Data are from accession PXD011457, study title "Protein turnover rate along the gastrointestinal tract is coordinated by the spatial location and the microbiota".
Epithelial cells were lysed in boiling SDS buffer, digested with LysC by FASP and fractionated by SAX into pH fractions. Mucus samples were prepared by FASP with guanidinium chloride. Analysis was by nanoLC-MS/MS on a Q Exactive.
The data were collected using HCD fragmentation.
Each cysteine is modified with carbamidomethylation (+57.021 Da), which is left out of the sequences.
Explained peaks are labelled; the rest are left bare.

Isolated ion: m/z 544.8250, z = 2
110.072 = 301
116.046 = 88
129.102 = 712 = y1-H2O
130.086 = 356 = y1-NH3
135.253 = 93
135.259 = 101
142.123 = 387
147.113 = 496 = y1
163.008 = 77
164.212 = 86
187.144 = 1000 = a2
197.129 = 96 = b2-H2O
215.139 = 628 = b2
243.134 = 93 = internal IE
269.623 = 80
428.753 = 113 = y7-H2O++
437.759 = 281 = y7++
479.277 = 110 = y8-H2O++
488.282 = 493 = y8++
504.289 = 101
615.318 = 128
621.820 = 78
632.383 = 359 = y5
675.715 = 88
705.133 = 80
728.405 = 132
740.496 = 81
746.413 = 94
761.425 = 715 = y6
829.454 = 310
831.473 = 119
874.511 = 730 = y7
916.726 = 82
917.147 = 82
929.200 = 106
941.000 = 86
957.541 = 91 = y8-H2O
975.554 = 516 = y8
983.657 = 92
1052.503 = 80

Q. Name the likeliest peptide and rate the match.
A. ITIENRSKK
Conf.: 99%

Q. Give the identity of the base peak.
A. At m/z 187.144 the ion is a2, which denotes the first 2 residues (IT), charge 1+, minus CO.